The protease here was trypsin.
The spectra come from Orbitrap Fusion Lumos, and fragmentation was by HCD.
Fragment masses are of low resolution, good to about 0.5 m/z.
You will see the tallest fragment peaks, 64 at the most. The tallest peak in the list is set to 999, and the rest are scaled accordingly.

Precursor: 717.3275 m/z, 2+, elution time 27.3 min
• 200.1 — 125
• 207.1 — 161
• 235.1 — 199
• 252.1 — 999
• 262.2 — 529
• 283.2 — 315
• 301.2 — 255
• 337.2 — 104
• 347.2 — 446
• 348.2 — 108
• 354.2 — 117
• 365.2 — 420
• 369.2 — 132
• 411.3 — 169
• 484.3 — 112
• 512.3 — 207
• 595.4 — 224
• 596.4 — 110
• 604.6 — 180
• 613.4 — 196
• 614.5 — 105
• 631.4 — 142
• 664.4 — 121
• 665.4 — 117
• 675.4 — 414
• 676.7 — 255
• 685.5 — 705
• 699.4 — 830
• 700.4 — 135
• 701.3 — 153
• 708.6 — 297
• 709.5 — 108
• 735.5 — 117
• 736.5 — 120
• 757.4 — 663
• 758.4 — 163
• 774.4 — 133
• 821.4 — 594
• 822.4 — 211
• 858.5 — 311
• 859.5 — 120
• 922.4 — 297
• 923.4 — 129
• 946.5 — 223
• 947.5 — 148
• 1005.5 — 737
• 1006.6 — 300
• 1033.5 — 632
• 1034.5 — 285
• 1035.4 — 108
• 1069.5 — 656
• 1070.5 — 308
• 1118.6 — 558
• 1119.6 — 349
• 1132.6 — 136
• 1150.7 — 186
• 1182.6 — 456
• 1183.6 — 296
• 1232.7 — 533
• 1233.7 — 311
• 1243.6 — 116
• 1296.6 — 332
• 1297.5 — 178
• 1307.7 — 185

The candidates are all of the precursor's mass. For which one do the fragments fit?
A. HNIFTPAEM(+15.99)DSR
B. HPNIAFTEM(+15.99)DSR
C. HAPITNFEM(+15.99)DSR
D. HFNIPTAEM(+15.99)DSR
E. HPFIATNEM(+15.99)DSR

A = HNIFTPAEM(+15.99)DSR.

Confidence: 99%
Annotated peaks: 235.1 is b2-NH3, 252.1 is b2, 262.2 is y2, 337.2 is a3, 347.2 is b3-H2O, 365.2 is b3, 411.3 is y7^2, 484.3 is a4, 512.3 is b4, 595.4 is b5-H2O, 613.4 is b5, 614.5 is b5 13C, 708.6 is parent-H2O^2, 821.4 is y7, 822.4 is y7 13C, 922.4 is y8, 923.4 is y8 13C, 1069.5 is y9, 1070.5 is y9 13C, 1182.6 is y10, 1183.6 is y10 13C, 1296.6 is y11, 1297.5 is y11 13C